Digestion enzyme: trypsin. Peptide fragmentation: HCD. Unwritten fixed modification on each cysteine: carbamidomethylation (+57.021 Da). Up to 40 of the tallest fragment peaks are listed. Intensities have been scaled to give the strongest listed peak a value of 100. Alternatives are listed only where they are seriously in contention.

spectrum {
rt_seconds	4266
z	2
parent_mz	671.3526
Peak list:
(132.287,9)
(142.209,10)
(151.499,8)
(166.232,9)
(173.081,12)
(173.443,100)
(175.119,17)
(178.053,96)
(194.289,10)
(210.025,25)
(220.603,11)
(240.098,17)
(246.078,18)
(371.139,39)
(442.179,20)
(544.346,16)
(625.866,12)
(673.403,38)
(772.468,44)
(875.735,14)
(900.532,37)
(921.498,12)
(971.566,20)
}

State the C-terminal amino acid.
Arginine (R)

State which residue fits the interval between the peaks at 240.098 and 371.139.
Taking the difference yields 131.041, in agreement with methionine (M), residue mass 131.040.

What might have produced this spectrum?
[-17.0265]-QQMAQVEQLKR (99%)

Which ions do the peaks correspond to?
175.119 [y1], 240.098 [b2], 371.139 [b3], 442.179 [b4], 673.403 [y5], 772.468 [y6], 900.532 [y7], 971.566 [y8]